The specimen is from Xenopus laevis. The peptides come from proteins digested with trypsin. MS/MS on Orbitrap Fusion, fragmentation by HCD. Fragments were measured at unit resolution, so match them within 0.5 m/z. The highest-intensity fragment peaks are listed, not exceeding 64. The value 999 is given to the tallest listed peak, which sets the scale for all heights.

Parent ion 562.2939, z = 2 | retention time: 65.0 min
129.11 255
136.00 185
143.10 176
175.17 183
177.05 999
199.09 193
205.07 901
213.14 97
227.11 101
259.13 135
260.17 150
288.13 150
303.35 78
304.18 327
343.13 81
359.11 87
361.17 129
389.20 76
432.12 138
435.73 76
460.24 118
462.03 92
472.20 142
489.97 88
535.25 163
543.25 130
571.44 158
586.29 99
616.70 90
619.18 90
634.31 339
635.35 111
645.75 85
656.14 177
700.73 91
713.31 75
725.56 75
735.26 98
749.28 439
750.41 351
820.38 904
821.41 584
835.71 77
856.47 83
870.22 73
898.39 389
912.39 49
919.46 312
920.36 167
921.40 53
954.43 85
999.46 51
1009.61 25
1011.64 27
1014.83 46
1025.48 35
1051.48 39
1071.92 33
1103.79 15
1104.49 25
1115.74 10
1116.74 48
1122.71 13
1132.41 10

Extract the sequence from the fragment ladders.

The neutral mass is 1122.573 Da for the 2+ precursor at m/z 562.2939.

Starting from water plus a proton (19.018), the y series reads from the C-terminus:
y2 260.17: +241.15 = tentatively K/Q + L/I, order unknown
y3 361.17: +101.00 = T
y4 432.12: +70.95 = A
y5 535.25: +103.13 = C
y6 634.31: +99.06 = V
y7 749.28: +114.97 = D
y8 820.38: +71.10 = A
y9 919.46: +99.08 = V
Final y -> MH+: 204.12 = tentatively C + T, or F + G, or G + M(+15.99), order unknown

From the N-terminus, the b series, with one proton (1.007) as its origin:
b2 205.07: +204.06 = tentatively C + T, or F + G, or G + M(+15.99), order unknown
b3 304.18: +99.11 = V

Result: [204.06]VADVCAT[241.15], incomplete where a mass is shown.

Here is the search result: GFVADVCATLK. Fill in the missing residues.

204.06 = GF (calculated 204.090)
241.15 = LK (calculated 241.179)
Whole peptide: calculated 1122.574 Da, measured 1122.573.

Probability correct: 0.99
Peak annotations:
mz,ion
177.05,a2
820.38,y8
205.07,b2
821.41,y8 M+1
749.28,y7
634.31,y6
304.18,b3
919.46,y9
129.11,y1-H2O
920.36,y9 M+1
535.25,y5
260.17,y2
472.20,b5-H2O
432.12,y4
259.13,y5-H2O++
361.17,y3
460.24,y9++
635.35,y6 M+1
343.13,y3-H2O